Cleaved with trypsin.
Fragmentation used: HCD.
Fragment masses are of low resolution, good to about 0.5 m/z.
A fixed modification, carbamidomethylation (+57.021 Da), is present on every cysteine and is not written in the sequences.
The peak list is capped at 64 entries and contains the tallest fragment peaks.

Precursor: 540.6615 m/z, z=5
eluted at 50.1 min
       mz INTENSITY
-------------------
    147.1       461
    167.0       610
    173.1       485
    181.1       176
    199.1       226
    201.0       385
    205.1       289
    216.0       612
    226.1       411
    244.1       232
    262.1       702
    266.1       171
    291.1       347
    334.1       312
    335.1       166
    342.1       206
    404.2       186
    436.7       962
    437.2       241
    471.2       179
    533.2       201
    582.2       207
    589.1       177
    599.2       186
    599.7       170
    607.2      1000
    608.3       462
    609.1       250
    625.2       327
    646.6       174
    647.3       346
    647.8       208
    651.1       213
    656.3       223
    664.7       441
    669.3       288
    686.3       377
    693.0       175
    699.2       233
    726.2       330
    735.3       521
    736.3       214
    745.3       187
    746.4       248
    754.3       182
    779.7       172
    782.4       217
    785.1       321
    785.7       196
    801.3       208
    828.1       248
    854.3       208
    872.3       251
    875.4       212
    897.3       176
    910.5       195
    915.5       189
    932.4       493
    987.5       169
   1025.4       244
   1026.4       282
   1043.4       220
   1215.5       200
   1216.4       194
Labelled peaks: none made
Proposed peptide: unidentified